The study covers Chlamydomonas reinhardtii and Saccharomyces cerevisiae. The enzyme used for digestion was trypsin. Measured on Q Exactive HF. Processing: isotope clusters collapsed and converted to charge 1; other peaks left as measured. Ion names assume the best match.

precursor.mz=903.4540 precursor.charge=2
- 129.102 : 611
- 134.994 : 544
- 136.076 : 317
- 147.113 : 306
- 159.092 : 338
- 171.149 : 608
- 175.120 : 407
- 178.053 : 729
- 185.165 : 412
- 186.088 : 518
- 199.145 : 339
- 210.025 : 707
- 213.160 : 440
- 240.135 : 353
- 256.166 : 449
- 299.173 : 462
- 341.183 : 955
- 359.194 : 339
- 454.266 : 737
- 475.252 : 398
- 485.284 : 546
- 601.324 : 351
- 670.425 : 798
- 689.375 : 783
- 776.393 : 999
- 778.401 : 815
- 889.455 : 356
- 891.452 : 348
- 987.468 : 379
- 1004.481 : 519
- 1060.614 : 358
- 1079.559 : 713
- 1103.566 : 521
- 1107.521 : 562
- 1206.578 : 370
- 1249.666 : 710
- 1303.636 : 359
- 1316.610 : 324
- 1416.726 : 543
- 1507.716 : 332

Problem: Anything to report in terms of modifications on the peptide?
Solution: Nope.

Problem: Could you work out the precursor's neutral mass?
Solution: Multiplying (m/z − 1.00728) by 2 gives a neutral mass of 1804.893 Da.

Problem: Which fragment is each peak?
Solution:
m/z 147.113: y1 +K
m/z 776.393: y7
m/z 889.455: y8 +I
m/z 1004.481: y9 +D
m/z 1103.566: y10 +V
m/z 1303.636: y12 +EA
m/z 1507.716: y14 +GF
m/z 186.088: b2 +NA
m/z 299.173: b3 +L
m/z 129.102: y1-H2O
m/z 987.468: y9-NH3

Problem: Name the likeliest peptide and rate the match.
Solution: NALGFEAVDISDNELAK
Reliability: strong

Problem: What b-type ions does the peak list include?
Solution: b2 and b3.

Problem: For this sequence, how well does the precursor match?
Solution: The m/z should be 903.4494 in theory, so the error is +5.1 ppm.